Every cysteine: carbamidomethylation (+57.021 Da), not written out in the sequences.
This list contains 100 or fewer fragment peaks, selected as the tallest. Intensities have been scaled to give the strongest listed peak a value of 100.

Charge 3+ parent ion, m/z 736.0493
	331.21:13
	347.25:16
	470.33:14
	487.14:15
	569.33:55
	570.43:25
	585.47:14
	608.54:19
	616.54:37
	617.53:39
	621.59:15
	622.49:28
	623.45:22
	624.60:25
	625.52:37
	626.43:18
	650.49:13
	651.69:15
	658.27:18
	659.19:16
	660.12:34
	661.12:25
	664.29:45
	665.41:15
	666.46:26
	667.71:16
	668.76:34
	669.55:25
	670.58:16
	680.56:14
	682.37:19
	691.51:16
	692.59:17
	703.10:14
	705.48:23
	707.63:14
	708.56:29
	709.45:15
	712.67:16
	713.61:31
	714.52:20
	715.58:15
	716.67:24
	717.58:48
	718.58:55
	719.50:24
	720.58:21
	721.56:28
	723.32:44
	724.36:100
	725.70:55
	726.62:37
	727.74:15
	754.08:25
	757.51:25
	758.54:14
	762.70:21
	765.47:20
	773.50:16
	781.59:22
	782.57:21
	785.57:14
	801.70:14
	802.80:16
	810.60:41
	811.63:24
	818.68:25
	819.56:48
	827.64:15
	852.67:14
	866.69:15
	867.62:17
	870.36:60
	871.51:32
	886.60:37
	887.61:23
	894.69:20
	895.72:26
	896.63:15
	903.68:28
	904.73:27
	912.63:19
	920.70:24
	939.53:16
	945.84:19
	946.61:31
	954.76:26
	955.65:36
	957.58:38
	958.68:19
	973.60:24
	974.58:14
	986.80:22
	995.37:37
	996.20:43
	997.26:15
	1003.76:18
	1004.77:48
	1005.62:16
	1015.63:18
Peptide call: VVVTGLGMLSPVGNTVESTW[Dioxidation]K
How sure: 85%
Could also be: other (prob. 15%)
Mods: dioxidation on W20
Elemental formula: C97H160N24O32S
Calculated monoisotopic mass: 2205.1351 Da
Intensity explained: 23%
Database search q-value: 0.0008
Residues the ladder does not order: V3-L6, G7-M8, P11-G13, N14-T15, S18-K21
Identified fragments: 569.33 [b6]; 570.43 [b6 isotope]; 625.52 [y11++]; 668.76 [y12++]; 682.37 [y5]; 713.61 [b15++]; 725.70 [y13++]; 819.56 [y15++]; 827.64 [b17++]; 870.36 [b9]; 871.51 [b9 isotope]; 957.58 [b10]; 958.68 [b10 isotope]; 996.20 [y8]; 997.26 [y8 isotope]; 1004.77 [y19++]

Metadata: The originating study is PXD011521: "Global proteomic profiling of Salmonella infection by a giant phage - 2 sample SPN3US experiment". Protein cleavage by trypsin. MS used: LTQ Orbitrap Velos. Fragment tolerance: 0.5 m/z.